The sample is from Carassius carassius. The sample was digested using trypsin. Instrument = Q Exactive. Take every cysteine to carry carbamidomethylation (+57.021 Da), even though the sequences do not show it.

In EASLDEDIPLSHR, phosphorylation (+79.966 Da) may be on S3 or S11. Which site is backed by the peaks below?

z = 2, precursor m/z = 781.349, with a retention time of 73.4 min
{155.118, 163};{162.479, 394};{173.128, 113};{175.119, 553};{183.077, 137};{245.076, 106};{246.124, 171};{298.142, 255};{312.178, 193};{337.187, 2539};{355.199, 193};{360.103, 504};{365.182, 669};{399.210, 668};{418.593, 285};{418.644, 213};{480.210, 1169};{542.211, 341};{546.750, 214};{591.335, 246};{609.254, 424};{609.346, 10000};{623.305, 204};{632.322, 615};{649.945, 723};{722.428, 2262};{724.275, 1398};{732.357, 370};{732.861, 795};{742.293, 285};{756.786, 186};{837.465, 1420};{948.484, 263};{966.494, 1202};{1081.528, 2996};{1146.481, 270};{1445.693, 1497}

S3, not S11, is consistent with y5 at 609.346, y6 at 722.428 and y9 at 1081.528. Site assignment: S3 (EAS[Phospho]LDEDIPLSHR).

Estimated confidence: 99%
Interpreted peaks: 175.119 is y1; 183.077 is b2-18; 245.076 is internal DE; 312.178 is y2; 360.103 is internal DED; 399.210 is y3; 591.335 is y5-18; 609.346 is y5; 632.322 is y11-98^2+; 722.428 is y6; 732.357 is prec-98^2+; 742.293 is b7-98; 837.465 is y7; 948.484 is y8-18; 966.494 is y8; 1081.528 is y9